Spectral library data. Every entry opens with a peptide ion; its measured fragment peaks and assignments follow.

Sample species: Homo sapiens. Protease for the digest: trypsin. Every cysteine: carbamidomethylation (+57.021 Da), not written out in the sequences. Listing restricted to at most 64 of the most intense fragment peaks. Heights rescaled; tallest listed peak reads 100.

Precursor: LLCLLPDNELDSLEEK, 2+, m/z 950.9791
140.650 [2]
258.108 [2]
296.199 [5]
340.269 [2]
359.206 [2] "a3"
386.194 [2]
387.208 [38] "b3"
388.204 [7]
388.217 [3]
405.201 [5] "y3"
409.280 [14]
414.105 [2]
415.185 [2]
455.271 [3]
470.373 [3]
472.292 [4]
500.290 [45] "b4"
516.082 [2]
521.320 [2]
522.368 [5]
539.783 [2]
568.348 [8]
569.256 [3] "int PDNEL"
577.076 [2]
585.378 [20] "a5"
599.290 [2]
605.309 [7] "y5"
605.402 [2]
613.380 [42] "b5"
632.450 [3]
632.851 [3]
664.405 [2]
669.133 [2]
688.296 [3]
701.313 [2]
710.430 [3] "b6"
720.350 [3] "y6"
721.329 [3]
744.809 [2]
767.533 [2]
775.450 [3]
800.832 [2]
802.339 [2]
804.417 [3]
815.892 [2]
833.426 [3] "y7"
873.426 [2]
907.451 [2]
941.898 [2]
942.445 [3]
943.463 [4]
953.966 [3]
1015.443 [2]
1035.508 [2]
1190.552 [3]
1253.584 [2]
1258.632 [2]
1270.595 [4] "y11-H2O"
1288.593 [100] "y11"
1327.715 [2]
1401.676 [14] "y12"
1513.748 [8]
1900.955 [23] "parent"
1902.964 [10]
Est. probability: 99%

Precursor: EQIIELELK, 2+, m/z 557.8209
212.097 [5]
217.271 [5]
223.069 [4]
227.177 [6] "int II"
228.132 [4]
240.097 [15] "b2-H2O"
240.131 [4]
243.135 [20] "int IE"
258.111 [6] "b2"
260.198 [12] "y2"
280.110 [4]
288.193 [5]
300.230 [4]
309.198 [5]
325.183 [12]
327.199 [8]
353.182 [41] "b3-H2O"
354.162 [4] "b3-NH3"
356.213 [9]
356.249 [5]
371.232 [5] "y3-H2O"
372.176 [19] "int ELE"
375.179 [4]
389.236 [17] "y3"
394.208 [4]
422.249 [4]
425.244 [4]
426.303 [4]
433.234 [4]
439.366 [5]
453.776 [4]
467.253 [12] "b4-NH3"
485.257 [9] "int IELE"
502.322 [27] "y4"
502.356 [4]
514.375 [5]
540.296 [4]
540.971 [4]
561.301 [52]
571.349 [4]
597.345 [13]
598.340 [6]
613.351 [7]
613.360 [10] "y5-H2O"
613.434 [5]
631.362 [93] "y5"
658.388 [12]
660.375 [25]
661.347 [4]
708.406 [5] "b6-H2O"
741.432 [4]
744.450 [100] "y6"
767.510 [32]
773.449 [21]
786.464 [4]
787.430 [28]
854.399 [4]
857.537 [55] "y7"
873.486 [5]
878.550 [7]
887.497 [63]
895.564 [6]
900.517 [14]
968.564 [6] "y8-NH3"
Est. probability: 99%